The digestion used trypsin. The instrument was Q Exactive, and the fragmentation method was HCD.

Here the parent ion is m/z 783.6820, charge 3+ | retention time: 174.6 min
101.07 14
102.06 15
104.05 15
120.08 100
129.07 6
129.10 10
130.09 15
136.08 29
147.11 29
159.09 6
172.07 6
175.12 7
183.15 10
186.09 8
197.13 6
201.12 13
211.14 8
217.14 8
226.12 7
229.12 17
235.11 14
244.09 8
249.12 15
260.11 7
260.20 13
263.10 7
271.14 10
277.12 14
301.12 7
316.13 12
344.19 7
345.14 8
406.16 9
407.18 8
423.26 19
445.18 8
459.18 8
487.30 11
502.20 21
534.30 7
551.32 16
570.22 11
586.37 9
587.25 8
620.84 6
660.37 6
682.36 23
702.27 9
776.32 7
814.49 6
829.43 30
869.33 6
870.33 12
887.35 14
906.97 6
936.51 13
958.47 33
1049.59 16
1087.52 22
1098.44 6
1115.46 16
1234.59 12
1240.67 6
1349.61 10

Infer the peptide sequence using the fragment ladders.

Precursor at m/z 783.6820 and 3+, hence neutral mass 2348.024 Da.

We read the y series from the C-terminus, starting from water plus a proton (19.018):
y1 147.11: +128.09 = K
y2 260.20: +113.09 = L/I
y3 423.26: +163.06 = Y
y4 551.32: +128.06 = Q
y5 682.36: +131.04 = M
y6 829.43: +147.07 = F
y7 958.47: +129.04 = E
y8 1087.52: +129.05 = E
y9 1234.59: +147.07 = F
y10 1349.61: +115.02 = D
From the final y ion to the whole peptide (MH+): 999.42 = a gap of unknown composition

Take a proton (1.007) as the start and read the b series from the N-terminus:
b ion 129.07: +128.06 = a gap, perhaps Q, or A + G
b ion 244.09: +115.02 = D
b ion 345.14: +101.05 = T
b ion 459.18: +114.04 = N
b ion 587.25: +128.07 = Q
b ion 702.27: +115.02 = D
b ion 887.35: +185.08 = a gap, perhaps A + N, or G + Q
b ion 1115.46: +228.11 = a gap, perhaps D + L/I, or E + V, or M + P

The complement of y 1349.61 lies 113.08 from b 887.35: L/I

Combined: <gap 128.06>DTNQD<gap 185.08>LDFEEFMQYLK. These steps give only the mass of each gap. L is written for L/I.

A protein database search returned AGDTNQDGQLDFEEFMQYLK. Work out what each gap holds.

128.06 Da is AG, whose residues add up to 128.059.
185.08 Da is GQ, whose residues add up to 185.080.
The peptide's calculated mass is 2348.027 Da.

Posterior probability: 99%
Fragment assignments:
101.07 → a2
102.06 → imm(E)
104.05 → imm(M)
120.08 → imm(F)
129.07 → b2
129.10 → y1-H2O
130.09 → y1-NH3
136.08 → imm(Y)
147.11 → y1
186.09 → internal GQ
201.12 → internal LD-CO
229.12 → internal LD
235.11 → internal DF-CO
244.09 → b3
249.12 → internal FE-CO
260.11 → internal MQ
260.20 → y2
263.10 → internal DF
277.12 → internal FE
301.12 → internal QDG
345.14 → b4
406.16 → internal FEE
407.18 → internal FMQ
423.26 → y3
459.18 → b5
534.30 → y4-NH3
551.32 → y4
570.22 → b6-NH3
587.25 → b6
682.36 → y5
702.27 → b7
829.43 → y6
870.33 → b9-NH3
887.35 → b9
958.47 → y7
1087.52 → y8
1098.44 → b11-NH3
1115.46 → b11
1234.59 → y9
1349.61 → y10